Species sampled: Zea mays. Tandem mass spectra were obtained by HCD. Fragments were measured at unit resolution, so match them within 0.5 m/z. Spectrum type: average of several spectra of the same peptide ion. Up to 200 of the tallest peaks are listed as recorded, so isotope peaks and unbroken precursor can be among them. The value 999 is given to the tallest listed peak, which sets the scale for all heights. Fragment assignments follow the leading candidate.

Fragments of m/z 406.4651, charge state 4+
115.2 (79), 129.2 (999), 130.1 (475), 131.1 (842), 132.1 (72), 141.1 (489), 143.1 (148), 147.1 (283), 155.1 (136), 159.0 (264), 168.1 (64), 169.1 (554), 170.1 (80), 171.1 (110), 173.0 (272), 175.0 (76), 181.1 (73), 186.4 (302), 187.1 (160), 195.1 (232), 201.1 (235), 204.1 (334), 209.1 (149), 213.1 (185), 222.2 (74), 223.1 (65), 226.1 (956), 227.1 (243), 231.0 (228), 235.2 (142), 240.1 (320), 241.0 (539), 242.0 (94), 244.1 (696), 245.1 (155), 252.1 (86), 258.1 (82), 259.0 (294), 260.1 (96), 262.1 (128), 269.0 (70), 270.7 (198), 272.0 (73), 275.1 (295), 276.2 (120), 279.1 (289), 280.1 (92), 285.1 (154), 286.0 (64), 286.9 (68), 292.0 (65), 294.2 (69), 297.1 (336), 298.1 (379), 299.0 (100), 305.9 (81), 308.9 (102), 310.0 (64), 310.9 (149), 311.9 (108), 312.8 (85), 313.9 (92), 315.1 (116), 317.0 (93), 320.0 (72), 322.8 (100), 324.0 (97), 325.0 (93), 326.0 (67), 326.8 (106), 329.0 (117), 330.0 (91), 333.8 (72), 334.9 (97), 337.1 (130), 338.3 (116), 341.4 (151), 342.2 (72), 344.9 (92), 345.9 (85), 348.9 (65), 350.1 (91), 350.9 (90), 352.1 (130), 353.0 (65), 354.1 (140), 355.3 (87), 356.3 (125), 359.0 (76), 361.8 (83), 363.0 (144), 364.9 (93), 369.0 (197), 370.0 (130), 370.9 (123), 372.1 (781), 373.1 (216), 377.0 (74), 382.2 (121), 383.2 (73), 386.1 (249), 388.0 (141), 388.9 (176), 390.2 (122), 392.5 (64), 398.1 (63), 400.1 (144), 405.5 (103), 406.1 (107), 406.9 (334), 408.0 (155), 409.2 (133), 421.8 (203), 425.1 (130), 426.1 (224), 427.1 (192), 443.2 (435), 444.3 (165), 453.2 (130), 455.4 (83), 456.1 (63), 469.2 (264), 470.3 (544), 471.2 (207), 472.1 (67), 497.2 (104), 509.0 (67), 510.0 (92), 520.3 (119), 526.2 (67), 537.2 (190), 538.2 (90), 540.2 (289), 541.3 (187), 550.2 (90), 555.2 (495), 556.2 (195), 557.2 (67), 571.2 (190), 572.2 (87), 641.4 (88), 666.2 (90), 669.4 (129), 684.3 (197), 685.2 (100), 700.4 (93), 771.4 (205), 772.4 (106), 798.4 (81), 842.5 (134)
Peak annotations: 147.1 y1; 204.1 y2; 275.1 y3; 372.1 y4; 443.2 y5; 222.2 y5 2+; 571.2 y6; 700.4 y7; 771.4 y8; 386.1 y8 2+; 842.5 y9; 421.8 y9 2+; 470.3 y10 2+; 226.1 b2; 297.1 b3; 426.1 b4; 555.2 b5; 684.3 b6; 354.1 y4-H2O; 209.1 b2-NH3; 537.2 b5-H2O; 398.1 a4; 373.1 y4 isotope; 444.3 y5 isotope; 556.2 b5 isotope; 572.2 y6 isotope; 685.2 b6 isotope; 772.4 y8 isotope
Ranking:
- KPAEEEPAAEKAPAGK	very high, 99%
Mods: none; Elemental formula: C70H115N19O25; Theoretical neutral mass: 1621.8312 Da; Explained intensity: 28%; Bond coverage: 14 of 15; Protein match: Histone H2B.2 (P30756); Protein positions: 13-28; Organism: Zea mays